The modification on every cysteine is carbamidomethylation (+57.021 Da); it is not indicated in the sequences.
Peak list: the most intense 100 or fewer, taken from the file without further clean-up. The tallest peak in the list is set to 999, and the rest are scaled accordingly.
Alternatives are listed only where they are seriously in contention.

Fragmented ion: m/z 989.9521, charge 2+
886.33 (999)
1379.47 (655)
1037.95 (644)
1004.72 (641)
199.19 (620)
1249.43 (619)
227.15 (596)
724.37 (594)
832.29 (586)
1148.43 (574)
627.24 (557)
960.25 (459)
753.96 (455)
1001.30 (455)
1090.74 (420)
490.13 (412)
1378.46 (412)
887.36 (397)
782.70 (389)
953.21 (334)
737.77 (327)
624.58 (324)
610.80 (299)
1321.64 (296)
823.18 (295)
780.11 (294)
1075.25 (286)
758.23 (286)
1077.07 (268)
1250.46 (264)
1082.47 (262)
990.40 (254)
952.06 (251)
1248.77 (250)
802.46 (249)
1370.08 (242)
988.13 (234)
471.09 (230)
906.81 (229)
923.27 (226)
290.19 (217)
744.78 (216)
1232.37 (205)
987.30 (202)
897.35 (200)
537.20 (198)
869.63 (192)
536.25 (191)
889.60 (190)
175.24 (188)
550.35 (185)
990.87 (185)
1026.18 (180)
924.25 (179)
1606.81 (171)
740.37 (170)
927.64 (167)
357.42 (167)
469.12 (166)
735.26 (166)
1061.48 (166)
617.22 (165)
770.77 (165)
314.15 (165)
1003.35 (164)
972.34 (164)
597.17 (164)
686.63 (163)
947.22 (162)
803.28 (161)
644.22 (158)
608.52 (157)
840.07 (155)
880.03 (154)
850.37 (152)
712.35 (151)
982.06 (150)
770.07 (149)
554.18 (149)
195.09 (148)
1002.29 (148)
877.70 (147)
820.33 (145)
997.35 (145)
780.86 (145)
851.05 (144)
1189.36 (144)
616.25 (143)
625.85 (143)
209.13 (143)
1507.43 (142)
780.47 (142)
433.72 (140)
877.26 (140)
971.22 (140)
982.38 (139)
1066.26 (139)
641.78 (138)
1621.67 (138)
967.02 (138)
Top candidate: ILMDKETFDQMHAEDR
ID confidence: very strong, 99%
Mods: none; Chemical formula: C83H131N23O29S2; Calculated monoisotopic mass: 1977.8924 Da; Explained intensity: 29%; From protein: Transaldolase (tal, Q119R0); Location: 280-295; Taxon: Trichodesmium erythraeum; Stretches of unproven order: A13-E14, D15-R16
Explained peaks: 290.19 (y2), 490.13 (y4), 627.24 (y5), 758.23 (y6), 886.33 (y7), 1001.30 (y8), 1148.43 (y9), 1249.43 (y10), 1378.46 (y11), 753.96 (y12++), 1621.67 (y13), 227.15 (b2), 209.13 (b2-H2O), 712.35 (b6-H2O), 199.19 (a2), 887.36 (y7 13C), 1002.29 (y8 13C), 1250.46 (y10 13C)

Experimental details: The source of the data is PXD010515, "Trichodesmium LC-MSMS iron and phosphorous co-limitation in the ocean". The biological material was derived from Trichodesmium erythraeum IMS101. Recorded for this sample: strain: IMS101. The peptides come from proteins digested with trypsin. The mass spectrometer was Orbitrap Fusion. Expect fragment mass errors of up to 0.5 m/z.